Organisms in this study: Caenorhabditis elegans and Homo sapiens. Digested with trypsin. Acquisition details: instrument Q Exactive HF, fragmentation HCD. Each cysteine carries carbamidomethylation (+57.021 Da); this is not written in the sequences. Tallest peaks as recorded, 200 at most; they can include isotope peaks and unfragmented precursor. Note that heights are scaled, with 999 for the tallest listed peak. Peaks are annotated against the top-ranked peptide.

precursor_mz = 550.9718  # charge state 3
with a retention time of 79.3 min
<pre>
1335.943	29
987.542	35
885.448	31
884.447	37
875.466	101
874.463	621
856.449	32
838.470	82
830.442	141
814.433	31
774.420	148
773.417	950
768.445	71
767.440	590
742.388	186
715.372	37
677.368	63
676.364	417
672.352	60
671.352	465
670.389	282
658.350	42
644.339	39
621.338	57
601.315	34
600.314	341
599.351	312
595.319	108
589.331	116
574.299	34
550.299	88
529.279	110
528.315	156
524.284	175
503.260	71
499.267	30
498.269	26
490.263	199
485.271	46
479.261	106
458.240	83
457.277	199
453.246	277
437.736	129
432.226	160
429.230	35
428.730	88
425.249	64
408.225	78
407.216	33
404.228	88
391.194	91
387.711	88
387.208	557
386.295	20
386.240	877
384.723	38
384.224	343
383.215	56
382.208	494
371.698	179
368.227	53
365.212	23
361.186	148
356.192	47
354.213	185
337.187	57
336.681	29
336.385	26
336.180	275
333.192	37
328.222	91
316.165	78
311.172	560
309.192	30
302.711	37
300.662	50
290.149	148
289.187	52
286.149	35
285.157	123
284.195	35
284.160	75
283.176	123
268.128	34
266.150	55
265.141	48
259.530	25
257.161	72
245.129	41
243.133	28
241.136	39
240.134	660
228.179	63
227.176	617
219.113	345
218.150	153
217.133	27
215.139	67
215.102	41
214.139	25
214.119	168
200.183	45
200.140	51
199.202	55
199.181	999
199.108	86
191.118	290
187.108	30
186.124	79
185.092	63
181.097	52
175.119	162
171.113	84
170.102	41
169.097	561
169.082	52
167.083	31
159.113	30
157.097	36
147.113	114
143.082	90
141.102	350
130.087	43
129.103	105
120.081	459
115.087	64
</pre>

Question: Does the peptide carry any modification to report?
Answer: No, there is none to report.

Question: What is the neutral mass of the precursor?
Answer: The neutral mass is 1649.894 Da, from (m/z − 1.00728) × 3.

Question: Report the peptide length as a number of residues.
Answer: 20 amino acid residues.

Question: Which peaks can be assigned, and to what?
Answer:
147.113 y1 +K
218.150 y2 +A
289.187 y3 +A
386.240 y4 +P
457.277 y5 +A
528.315 y6 +A
599.351 y7 +A
670.389 y8 +A
767.440 y9 +P
384.224 y9 2+
838.470 y10 +A
219.113 b2 +FA
290.149 b3 +A
361.186 b4 +A
432.226 b5 +A
529.279 b6 +P
600.314 b7 +A
671.352 b8 +A
742.388 b9 +A
129.103 y1-H2O
130.087 y1-NH3
200.140 y2-H2O
368.227 y4-H2O
191.118 a2
333.192 a4
404.228 a5
214.119 internal-AAA
240.134 internal-AAP
285.157 internal-AAAA
311.172 internal-AAAP
382.208 internal-PAAAA
453.246 internal-PAAAAA
479.261 internal-PAAAAP
120.081 imm. F
241.136 internal-AAP M+1
383.215 internal-PAAAA M+1
384.723 y9 2+ M+1
601.315 b7 M+1
672.352 b8 M+1
768.445 y9 M+1

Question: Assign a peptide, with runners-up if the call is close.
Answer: FAAAAPAAAAAPAAAAPAAK (99%)
Likely interfering peptide: LITPSVVSER/2 at m/z 550.82, with y1 175.119, b2 227.176, b3 328.222, y3 391.194, y4 490.263, y5 589.331, y6 676.364, y7 773.417, y8 874.463, y9 987.542